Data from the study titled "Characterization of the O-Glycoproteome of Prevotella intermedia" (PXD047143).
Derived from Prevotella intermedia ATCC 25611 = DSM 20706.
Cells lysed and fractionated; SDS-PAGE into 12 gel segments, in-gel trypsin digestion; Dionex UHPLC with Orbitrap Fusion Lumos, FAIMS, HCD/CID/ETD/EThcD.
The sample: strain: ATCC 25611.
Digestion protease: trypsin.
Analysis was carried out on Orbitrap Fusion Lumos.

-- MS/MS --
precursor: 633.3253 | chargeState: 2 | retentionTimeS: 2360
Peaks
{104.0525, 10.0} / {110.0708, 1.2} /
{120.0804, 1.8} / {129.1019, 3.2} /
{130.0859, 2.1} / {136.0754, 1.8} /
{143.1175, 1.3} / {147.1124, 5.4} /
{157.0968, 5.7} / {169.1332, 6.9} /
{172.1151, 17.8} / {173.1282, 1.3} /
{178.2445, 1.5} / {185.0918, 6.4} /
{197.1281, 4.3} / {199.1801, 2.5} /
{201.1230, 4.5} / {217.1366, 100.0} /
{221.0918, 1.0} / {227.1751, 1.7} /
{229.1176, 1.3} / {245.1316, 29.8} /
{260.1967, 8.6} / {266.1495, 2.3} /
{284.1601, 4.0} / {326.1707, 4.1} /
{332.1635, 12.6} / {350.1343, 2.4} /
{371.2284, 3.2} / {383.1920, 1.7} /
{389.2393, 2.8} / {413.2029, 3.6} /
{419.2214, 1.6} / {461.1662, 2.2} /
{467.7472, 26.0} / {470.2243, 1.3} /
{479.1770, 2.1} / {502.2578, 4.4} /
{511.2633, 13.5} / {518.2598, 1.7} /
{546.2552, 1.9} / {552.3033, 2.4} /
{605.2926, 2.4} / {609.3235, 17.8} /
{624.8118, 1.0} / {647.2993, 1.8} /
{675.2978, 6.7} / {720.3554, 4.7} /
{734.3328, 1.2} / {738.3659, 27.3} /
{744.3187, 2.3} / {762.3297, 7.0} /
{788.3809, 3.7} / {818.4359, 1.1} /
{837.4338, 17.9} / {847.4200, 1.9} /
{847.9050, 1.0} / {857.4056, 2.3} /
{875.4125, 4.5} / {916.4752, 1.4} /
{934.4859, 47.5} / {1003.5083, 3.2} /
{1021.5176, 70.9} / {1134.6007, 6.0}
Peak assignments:
- 147.1124: y1
- 260.1967: y2
- 389.2393: y3
- 552.3033: y4
- 609.3235: y5
- 738.3659: y6
- 837.4338: y7
- 419.2214: y7^2
- 934.4859: y8
- 467.7472: y8^2
- 1021.5176: y9
- 511.2633: y9^2
- 1134.6007: y10
- 245.1316: b2
- 332.1635: b3
- 129.1019: y1-H2O
- 130.0859: y1-NH3
- 371.2284: y3-H2O
- 720.3554: y6-H2O
- 916.4752: y8-H2O
- 1003.5083: y9-H2O
- 502.2578: y9-H2O^2
- 217.1366: a2
- 624.8118: precursor-NH3^2
- 157.0968: internal SP-CO
- 169.1332: internal PV-CO
- 173.1282: internal IS-CO
- 185.0918: internal SP
- 197.1281: internal PV
- 201.1230: internal IS
- 221.0918: internal GY
- 229.1176: internal VE
- 266.1495: internal SPV-H2O
- 284.1601: internal SPV
- 326.1707: internal PVE
- 350.1343: internal EGY
- 383.1920: internal PVEG
- 413.2029: internal SPVE
- 479.1770: internal EGYE
- 546.2552: internal PVEGY
- 675.2978: internal PVEGYE
- 104.0525: imm M
- 136.0754: imm Y
Putative peptide: MISPVEGYELK
Probability: 0.99
Not ruled out: none close
PTMs: none
Precursor mass error: -1.0 ppm
Order not shown by the fragments: none